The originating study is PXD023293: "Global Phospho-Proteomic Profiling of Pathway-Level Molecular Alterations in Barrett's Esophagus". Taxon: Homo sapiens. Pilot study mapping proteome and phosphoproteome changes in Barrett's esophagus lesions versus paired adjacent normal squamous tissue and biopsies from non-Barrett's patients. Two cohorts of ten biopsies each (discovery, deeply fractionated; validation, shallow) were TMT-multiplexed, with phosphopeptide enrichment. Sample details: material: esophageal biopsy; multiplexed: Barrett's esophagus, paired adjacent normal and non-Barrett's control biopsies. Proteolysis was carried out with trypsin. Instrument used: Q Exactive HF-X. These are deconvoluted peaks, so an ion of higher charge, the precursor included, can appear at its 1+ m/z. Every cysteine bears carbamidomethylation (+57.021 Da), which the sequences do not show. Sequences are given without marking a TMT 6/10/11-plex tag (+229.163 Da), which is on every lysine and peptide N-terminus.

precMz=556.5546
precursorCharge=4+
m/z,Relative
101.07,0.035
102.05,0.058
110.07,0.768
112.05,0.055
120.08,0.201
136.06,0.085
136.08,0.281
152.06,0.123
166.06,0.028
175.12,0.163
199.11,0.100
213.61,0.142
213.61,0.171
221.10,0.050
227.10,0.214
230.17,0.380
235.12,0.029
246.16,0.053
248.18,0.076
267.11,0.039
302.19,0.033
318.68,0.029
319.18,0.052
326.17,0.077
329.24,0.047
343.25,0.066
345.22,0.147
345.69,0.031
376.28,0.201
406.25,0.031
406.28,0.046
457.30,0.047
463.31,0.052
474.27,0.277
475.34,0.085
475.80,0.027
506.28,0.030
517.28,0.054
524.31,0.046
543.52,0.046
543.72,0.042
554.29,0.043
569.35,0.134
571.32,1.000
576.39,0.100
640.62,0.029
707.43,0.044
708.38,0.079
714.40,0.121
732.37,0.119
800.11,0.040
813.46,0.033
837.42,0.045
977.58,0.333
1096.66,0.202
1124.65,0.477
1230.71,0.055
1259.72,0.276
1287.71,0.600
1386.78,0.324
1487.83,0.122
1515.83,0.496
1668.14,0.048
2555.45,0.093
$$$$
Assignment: FEKNFYVEHPEVAR
Confidence: confident
Mods: only the fixed ones
Formula: C98[13C]8H157N23[15N]2O27
Calculated monoisotopic mass: 2222.1890 Da
Precursor mass error: +0.1 ppm
Intensity explained: 73%
Bond coverage: 11 of 13
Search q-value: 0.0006
Species: Homo sapiens
Fragment assignments: 102.05 (imm E), 110.07 (imm H), 120.08 (imm F), 136.08 (imm Y), 175.12 (y1), 199.11 (int. PE-CO), 227.10 (int. PE), 230.17 (intact tag), 235.12 (int. HP), 246.16 (y2), 267.11 (int. EH), 326.17 (int. PEV), 345.22 (y3), 345.69 (y6-H2O++), 474.27 (y4), 506.28 (b2), 554.29 (y5-NH3), 571.32 (y5), 708.38 (y6), 837.42 (y7), 977.58 (b4), 1096.66 (a5), 1124.65 (b5), 1259.72 (a6), 1287.71 (b6), 1386.78 (b7), 1487.83 (a8), 1515.83 (b8)